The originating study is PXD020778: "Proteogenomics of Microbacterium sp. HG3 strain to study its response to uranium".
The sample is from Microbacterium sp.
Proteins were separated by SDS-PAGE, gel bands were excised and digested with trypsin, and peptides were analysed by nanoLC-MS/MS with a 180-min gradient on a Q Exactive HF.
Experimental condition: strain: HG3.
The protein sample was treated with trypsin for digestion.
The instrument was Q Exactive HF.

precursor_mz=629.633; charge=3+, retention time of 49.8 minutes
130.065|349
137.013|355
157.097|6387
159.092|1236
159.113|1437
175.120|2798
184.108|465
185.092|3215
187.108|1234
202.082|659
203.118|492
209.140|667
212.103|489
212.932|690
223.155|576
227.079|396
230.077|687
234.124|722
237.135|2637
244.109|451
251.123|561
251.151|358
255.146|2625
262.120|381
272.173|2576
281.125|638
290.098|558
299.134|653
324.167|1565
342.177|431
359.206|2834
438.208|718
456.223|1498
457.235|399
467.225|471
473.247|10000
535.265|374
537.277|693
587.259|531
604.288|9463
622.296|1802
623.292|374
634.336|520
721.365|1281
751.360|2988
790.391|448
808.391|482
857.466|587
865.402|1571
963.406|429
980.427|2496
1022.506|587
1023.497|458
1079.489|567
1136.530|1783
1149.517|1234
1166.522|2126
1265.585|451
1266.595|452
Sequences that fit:
- SPNSVHVSVDNFMNSPR, probability 99%
PTMs: none | Intensity explained: 90% | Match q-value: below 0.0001 | Residues the ladder does not order: S1-P2, S4-H6
Labelled peaks:
m/z 473.25: y4
m/z 604.29: y5
m/z 157.10: a2
m/z 185.09: b2
m/z 751.36: y6
m/z 359.21: y3
m/z 175.12: y1
m/z 237.14: int. VH
m/z 255.15: y2-NH3
m/z 272.17: y2
m/z 980.43: y8
m/z 1166.52: y10
m/z 622.30: b6
m/z 1136.53: b11
m/z 865.40: y7
m/z 324.17: int. SVH
m/z 456.22: y4-NH3
m/z 159.11: int. SV-CO
m/z 721.37: b7
m/z 187.11: int. SV
m/z 1149.52: y10-NH3
m/z 234.12: int. NF-CO
m/z 438.21: int. NSVH
m/z 230.08: int. DN
m/z 209.14: int. VH-CO
m/z 202.08: int. NS
m/z 299.13: b3
m/z 281.13: b3-H2O
m/z 1022.51: b10
m/z 1079.49: y9
m/z 587.26: y5-NH3
m/z 634.34: int. PNSVHV
m/z 212.10: int. PN
m/z 808.39: b8
m/z 467.23: b5-H2O
m/z 184.11: int. PN-CO
m/z 1266.60: b12-NH3
m/z 1265.59: y11
m/z 790.39: b8-H2O
m/z 342.18: y3-NH3
m/z 963.41: y8-NH3
m/z 262.12: int. NF
m/z 535.27: int. PNSVH